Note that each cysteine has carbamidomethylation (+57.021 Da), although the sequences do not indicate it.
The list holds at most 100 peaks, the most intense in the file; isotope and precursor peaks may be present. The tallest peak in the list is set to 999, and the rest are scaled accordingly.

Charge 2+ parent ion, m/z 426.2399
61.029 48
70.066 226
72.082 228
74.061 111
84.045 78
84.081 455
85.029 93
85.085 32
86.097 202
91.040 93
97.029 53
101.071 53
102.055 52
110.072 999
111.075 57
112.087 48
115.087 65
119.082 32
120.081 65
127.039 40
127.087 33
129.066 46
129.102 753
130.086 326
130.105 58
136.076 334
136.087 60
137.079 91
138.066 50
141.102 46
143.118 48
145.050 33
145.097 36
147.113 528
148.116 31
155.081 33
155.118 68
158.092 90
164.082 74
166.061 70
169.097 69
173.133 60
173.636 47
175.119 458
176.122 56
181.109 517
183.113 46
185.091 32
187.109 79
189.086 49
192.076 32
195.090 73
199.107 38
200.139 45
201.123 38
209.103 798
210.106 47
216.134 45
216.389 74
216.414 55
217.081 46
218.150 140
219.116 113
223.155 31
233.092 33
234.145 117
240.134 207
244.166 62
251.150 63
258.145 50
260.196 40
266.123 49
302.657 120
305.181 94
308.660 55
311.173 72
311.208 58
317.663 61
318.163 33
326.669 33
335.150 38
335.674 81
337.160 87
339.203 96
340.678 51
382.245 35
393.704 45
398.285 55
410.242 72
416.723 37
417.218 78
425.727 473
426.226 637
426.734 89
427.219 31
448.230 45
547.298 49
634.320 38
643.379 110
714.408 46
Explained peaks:
147.113 → y1
234.145 → y2
305.181 → y3
643.379 → y7
714.408 → y8
209.103 → b2
448.230 → b5
547.298 → b6
129.102 → y1-H2O
130.086 → y1-NH3
216.134 → y2-H2O
181.109 → a2
240.134 → APA internal
258.145 → VAS internal
311.173 → APAA internal
339.203 → PAAV internal
410.242 → PAAVA internal
70.066 → immonium P
72.082 → immonium V
84.081 → immonium K-NH3
110.072 → immonium H
85.085 → immonium K-NH3 13C
111.075 → immonium H 13C
130.105 → y1-H2O 13C
148.116 → y1 13C
210.106 → b2 13C
Leading candidate: HAPAAVASK, probability 0.99
Elemental formula: C37H62N12O11; Calculated monoisotopic mass: 850.4661 Da; Matched intensity: 50%; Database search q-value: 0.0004; Measured neutral mass: 850.465 Da; Order taken from the database: P3-A5

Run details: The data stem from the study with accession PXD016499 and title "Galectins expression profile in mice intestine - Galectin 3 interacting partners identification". Taxon: Mus musculus. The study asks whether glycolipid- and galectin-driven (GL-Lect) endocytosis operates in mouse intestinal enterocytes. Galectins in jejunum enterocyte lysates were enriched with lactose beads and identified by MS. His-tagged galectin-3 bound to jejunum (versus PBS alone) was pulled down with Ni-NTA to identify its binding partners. Recorded for this sample: strain: C57BL/6; material: jejunum enterocytes. The digest was prepared with trypsin. Which fragmentation method? HCD.